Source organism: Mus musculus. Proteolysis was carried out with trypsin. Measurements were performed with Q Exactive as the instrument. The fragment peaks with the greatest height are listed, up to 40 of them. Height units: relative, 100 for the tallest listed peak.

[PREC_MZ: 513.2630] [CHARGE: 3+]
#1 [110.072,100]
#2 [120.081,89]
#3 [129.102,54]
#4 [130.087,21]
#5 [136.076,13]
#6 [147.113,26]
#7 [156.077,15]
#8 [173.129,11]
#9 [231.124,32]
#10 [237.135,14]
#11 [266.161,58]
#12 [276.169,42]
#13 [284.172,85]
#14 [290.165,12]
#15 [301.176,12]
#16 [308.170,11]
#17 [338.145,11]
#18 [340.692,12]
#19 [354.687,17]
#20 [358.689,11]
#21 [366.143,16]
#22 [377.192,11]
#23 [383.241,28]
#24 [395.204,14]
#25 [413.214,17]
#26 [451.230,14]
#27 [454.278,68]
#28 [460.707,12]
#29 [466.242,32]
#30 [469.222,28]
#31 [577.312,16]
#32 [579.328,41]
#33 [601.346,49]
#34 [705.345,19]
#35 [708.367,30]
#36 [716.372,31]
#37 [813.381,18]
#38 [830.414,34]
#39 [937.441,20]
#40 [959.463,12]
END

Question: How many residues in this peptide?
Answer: The peptide is 13 residues long.

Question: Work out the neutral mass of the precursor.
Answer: Neutral mass = 3 × (m/z − 1.00728) = 1536.767 Da.

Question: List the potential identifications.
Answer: {"KHEALENDFAVHK": 0.99}

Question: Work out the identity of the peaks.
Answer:
| m/z | ion |
|---|---|
| 147.11 | y1 |
| 284.17 | y2 |
| 383.24 | y3 |
| 454.28 | y4 |
| 601.35 | y5 |
| 301.18 | y5²⁺ |
| 716.37 | y6 |
| 358.69 | y6²⁺ |
| 830.41 | y7 |
| 959.46 | y8 |
| 705.35 | y12²⁺ |
| 266.16 | b2 |
| 395.20 | b3 |
| 466.24 | b4 |
| 579.33 | b5 |
| 290.17 | b5²⁺ |
| 708.37 | b6 |
| 354.69 | b6²⁺ |
| 937.44 | b8 |
| 469.22 | b8²⁺ |
| 129.10 | y1-H2O |
| 130.09 | y1-NH3 |
| 813.38 | y7-NH3 |
| 377.19 | b3-H2O |
| 460.71 | b8-NH3²⁺ |
| 237.14 | internal VH |
| 308.17 | internal AVH |
| 338.15 | internal HEA |
| 451.23 | internal HEAL |
| 110.07 | Imm-H |
| 120.08 | Imm-F |

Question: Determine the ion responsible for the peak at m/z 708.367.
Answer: The m/z 708.367 peak is b6, meaning the first 6 residues (KHEALE), charge 1+.